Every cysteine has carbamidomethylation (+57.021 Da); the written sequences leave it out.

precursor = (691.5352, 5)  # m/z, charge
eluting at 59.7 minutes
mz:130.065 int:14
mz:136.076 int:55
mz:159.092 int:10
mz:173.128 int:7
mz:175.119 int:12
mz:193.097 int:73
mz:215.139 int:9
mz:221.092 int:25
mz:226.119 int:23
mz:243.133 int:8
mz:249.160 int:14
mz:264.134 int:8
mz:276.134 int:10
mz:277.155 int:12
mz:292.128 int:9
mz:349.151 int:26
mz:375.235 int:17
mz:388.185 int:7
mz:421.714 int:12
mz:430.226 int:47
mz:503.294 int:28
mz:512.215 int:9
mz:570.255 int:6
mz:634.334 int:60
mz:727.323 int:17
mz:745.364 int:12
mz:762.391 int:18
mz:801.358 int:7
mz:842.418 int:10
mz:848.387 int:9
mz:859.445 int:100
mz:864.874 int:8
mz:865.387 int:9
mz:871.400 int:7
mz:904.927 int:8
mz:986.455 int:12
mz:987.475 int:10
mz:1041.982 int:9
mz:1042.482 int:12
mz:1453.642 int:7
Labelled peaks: [(175.119, "y1"), (375.235, "y3"), (503.294, "y4"), (634.334, "y5"), (762.391, "y6"), (859.445, "y7"), (430.226, "y7^2+"), (221.092, "b2"), (349.151, "b3"), (512.215, "b4"), (745.364, "y6-17"), (842.418, "y7-17"), (421.714, "y7-17^2+"), (193.097, "a2"), (215.139, "LE-28 internal"), (226.119, "QP internal"), (243.133, "LE internal"), (249.160, "YL-28 internal"), (264.134, "YQ-28 internal"), (276.134, "FQ internal"), (277.155, "YL internal"), (292.128, "YQ internal"), (136.076, "Y immonium"), (159.092, "W immonium")]
Candidate peptides:
  GYQYLLEPGDFRHWNEWGAFQPQMQSLR 90%
Mods: none; Elemental formula: C159H221N43O43S; Theoretical neutral mass: 3452.6149 Da; Error: +7.1 ppm; Backbone bonds with an ion: 9 of 27; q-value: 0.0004; Source protein: Beta-crystallin B1 (CRYBB1, P53674)

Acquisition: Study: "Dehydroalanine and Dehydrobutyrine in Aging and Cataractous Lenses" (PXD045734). Origin (species): Homo sapiens. Sample conditions: material: lens fiber cells; extract: urea-soluble fraction; lens region: inner nucleus. Proteolytic enzyme: trypsin. Spectra were recorded on Q Exactive using HCD fragmentation.